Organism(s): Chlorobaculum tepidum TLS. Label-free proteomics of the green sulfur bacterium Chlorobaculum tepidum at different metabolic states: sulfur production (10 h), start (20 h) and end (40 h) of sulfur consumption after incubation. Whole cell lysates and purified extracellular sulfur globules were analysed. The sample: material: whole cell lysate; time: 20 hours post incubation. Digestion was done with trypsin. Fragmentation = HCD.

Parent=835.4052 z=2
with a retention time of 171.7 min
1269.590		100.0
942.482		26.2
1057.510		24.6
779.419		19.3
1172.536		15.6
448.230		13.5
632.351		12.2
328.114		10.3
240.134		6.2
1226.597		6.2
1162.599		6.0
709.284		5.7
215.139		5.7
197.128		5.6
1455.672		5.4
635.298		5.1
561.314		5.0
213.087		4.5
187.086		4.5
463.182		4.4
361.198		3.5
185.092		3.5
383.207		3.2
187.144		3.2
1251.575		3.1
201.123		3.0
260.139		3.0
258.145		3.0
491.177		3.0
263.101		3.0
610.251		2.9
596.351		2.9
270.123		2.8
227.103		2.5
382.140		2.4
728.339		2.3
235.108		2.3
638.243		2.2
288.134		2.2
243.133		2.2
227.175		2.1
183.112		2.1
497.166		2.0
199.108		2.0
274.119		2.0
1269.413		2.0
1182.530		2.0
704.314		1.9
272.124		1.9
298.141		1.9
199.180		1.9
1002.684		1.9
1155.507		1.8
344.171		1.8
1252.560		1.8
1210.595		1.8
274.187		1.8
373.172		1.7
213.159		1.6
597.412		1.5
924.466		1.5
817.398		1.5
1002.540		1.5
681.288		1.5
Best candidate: LTWPDDYFAISWR (0.99)
PTMs: none
Chemical formula: C81H108N18O21
Monoisotopic mass: 1668.7936 Da
Share of listed intensity explained: 78%
Backbone bonds with an ion: 10 of 12
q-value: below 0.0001
Protein match: Outer membrane protein assembly factor BamA (CT0266, Q8KFQ6)
Position in protein: 583-595
Taxon: Chlorobaculum tepidum
Precursor neutral mass: 1668.796 Da
Assigned peaks: y2 at 361.198, y3 at 448.230, y4 at 561.314, y5 at 632.351, y6 at 779.419, y7 at 942.482, y8 at 1057.510, y9 at 1172.536, y10 at 1269.590, y10^2+ at 635.298, y11 at 1455.672, b2 at 215.139, y2-17 at 344.171, y7-18 at 924.466, y9-17 at 1155.507, y10-18 at 1251.575, y10-17 at 1252.560, b2-18 at 197.128, b3-18 at 383.207, a2 at 187.144, int(IS-18) at 183.112, int(PD-28) at 185.092, int(IS) at 201.123, int(PD) at 213.087, int(TW-28) at 260.139, int(TW-18) at 270.123, int(SW) at 274.119, int(TW) at 288.134, int(PDD) at 328.114, int(PDDY) at 491.177, int(PDDYF) at 638.243, int(PDDYFA) at 709.284